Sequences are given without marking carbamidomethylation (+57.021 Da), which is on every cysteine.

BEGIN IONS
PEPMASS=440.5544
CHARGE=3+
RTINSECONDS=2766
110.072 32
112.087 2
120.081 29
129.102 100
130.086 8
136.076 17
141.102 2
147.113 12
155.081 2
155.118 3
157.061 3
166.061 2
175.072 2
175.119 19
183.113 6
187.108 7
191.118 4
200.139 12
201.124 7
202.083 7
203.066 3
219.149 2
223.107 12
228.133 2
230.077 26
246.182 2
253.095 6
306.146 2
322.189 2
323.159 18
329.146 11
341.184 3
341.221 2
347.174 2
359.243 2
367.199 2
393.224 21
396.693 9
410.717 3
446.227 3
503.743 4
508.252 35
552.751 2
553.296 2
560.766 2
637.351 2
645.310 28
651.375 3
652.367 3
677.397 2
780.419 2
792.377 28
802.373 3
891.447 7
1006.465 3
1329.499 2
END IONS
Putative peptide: AKNDVFHDAFR [almost certain]
Mods: none
Formula: C59H86N18O17
Calculated monoisotopic mass: 1318.6418 Da
Bonds covered: 9 of 10
Protein: Nascent polypeptide-associated complex subunit beta (A0A3Q7H7R1)
Location: 15-25
Measured neutral mass: 1318.641 Da
Order not shown by the fragments: A1-K2
Peak annotations: 110.072 is immonium H | 112.087 is immonium R-NH3 | 120.081 is immonium F | 175.119 is y1 | 183.113 is b2-NH3 | 200.139 is b2 | 202.083 is int(ND-CO) | 230.077 is int(ND) | 253.095 is int(HD) | 322.189 is y2 | 323.159 is y5 2+ | 329.146 is int(NDV) | 393.224 is y3 | 396.693 is y6 2+ | 446.227 is y7 2+ | 503.743 is y8 2+ | 508.252 is y4 | 560.766 is y9 2+ | 645.310 is y5 | 792.377 is y6 | 891.447 is y7 | 1006.465 is y8

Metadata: Taxon: Solanum lycopersicum. Sample conditions: strain: Micro-Tom; material: stamens from 10 mm floral buds. The digesting enzyme was trypsin. The instrument used was Q Exactive.